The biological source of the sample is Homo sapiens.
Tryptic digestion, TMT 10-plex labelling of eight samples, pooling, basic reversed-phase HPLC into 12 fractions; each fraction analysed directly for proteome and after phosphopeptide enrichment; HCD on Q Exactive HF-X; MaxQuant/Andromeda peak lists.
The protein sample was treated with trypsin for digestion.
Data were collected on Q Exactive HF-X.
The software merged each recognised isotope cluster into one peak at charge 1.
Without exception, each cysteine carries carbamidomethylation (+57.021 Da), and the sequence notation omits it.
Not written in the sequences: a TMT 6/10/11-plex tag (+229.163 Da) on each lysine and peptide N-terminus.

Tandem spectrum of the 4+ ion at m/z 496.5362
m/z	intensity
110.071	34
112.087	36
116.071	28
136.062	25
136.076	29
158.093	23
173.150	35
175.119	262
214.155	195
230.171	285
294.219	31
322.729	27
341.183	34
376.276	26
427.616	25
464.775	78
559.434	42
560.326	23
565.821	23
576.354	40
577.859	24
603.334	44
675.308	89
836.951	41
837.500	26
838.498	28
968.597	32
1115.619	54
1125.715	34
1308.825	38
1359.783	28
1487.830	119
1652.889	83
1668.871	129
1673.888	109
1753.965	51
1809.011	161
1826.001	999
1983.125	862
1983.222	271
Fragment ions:
- 112.087: imm. R-17
- 136.076: imm. Y
- 158.093: y1-17
- 175.119: y1
- 230.171: whole tag
- 294.219: b1^2
- 322.729: b2^2
- 559.434: a1
- 675.308: y7
- 838.498: b11-18^2
- 1308.825: b6
- 1809.011: b12
- 1983.125: parent
Matches:
* KGYSGKPSSGGDR, 0.90
Chemical formula: C77[13C]12H146N21[15N]3O26
Calculated monoisotopic mass: 1982.1154 Da
Error: +0.2 ppm
Matched intensity: 42%
Cleavages seen: 4 of 12
Protein's organism: Homo sapiens
Stretches of unproven order: Y3-K6, P7-D12